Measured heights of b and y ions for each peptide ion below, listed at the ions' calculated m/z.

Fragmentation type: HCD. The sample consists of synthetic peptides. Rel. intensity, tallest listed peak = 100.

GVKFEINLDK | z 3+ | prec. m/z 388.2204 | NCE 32
147.113 <62.3> (y1)
157.097 <15.5> (b2)
188.116 <0.9> (y3 2+)
262.140 <100.0> (y2)
281.155 <1.4> (b5 2+)
285.192 <8.9> (b3)
375.224 <40.7> (y3)
432.261 <27.8> (b4)
489.267 <55.3> (y4)
503.782 <4.8> (y8 2+)
508.774 <0.9> (b9 2+)
561.303 <52.1> (b5)
602.351 <9.5> (y5)
674.387 <3.8> (b6)
731.393 <7.2> (y6)
878.462 <10.1> (y7)

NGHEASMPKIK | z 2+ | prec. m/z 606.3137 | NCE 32
147.113 <85.1> (y1)
260.197 <43.8> (y2)
309.131 <53.3> (b3)
438.173 <38.3> (b4)
485.345 <49.0> (y4)
509.210 <12.6> (b5)
520.781 <100.0> (y9 2+)
533.261 <28.8> (b10 2+)
549.292 <36.6> (y10 2+)
596.242 <17.5> (b6)
703.417 <20.5> (y6)
727.283 <42.6> (b7)
774.454 <66.1> (y7)
903.497 <42.9> (y8)

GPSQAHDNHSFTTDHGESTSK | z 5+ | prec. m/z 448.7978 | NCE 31
147.113 <45.5> (y1)
155.081 <55.1> (b2)
234.145 <32.4> (y2)
287.463 <14.1> (y8 3+)
335.193 <14.9> (y3)
373.177 <53.7> (y7 2+)
404.173 <8.2> (b8 2+)
422.225 <31.9> (y4)
430.691 <23.4> (y8 2+)
472.702 <18.3> (b9 2+)
478.548 <13.6> (y13 3+)
481.215 <36.3> (y9 2+)
516.218 <11.5> (b10 2+)
516.562 <18.1> (y14 3+)
531.739 <99.0> (y10 2+)
551.267 <23.9> (y5)
554.905 <30.7> (y15 3+)
600.591 <32.3> (y16 3+)
605.273 <46.9> (y11 2+)
606.919 <12.2> (b17 3+)
608.289 <100.0> (y6)
624.270 <58.7> (y17 3+)
640.276 <11.6> (b12 2+)
648.789 <41.3> (y12 2+)
745.348 <32.9> (y7)
860.374 <15.8> (y8)
961.422 <14.3> (y9)